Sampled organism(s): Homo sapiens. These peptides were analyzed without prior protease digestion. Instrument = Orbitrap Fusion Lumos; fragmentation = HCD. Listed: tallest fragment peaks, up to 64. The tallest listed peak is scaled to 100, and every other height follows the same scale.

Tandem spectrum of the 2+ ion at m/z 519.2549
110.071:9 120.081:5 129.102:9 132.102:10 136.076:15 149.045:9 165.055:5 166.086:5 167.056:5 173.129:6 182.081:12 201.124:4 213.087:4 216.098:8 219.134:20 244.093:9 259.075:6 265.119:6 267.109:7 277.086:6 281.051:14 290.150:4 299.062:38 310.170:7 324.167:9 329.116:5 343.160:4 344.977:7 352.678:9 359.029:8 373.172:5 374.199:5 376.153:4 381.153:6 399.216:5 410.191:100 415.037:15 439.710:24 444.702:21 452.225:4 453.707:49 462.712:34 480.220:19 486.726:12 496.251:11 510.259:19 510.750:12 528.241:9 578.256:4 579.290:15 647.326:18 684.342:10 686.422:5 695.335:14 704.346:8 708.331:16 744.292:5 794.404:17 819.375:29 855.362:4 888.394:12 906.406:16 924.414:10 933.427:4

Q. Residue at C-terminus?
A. Residue: leucine or isoleucine (L/I).

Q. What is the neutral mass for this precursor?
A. 1036.495 Da, the result of (m/z minus 1.00728) times 2.

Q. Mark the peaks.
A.
  132.102 y(1)
  219.134 y(2)
  528.241 y(5)
  684.342 y(6)
  399.216 y(7)^2
  647.326 b(5)
  324.167 b(5)^2
  704.346 b(6)
  352.678 b(6)^2
  819.375 b(7)
  410.191 b(7)^2
  906.406 b(8)
  453.707 b(8)^2
  201.124 y(2)-18
  373.172 y(4)-18
  888.394 b(8)-18
  444.702 b(8)-18^2
  213.087 a(2)
  110.071 imm(H)

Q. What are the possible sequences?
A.
1. (-17.03)-QEIRHGDSI (confidence 99%)
Further peaks fit a co-eluting peptide: HENVVEM(+15.99)Y (2+), giving y(1) 182.081, b(2) 267.109, y(2) 329.116, b(3) 381.153, b(4) 480.220, b(5) 579.290, b(6) 708.331, b(7) 855.362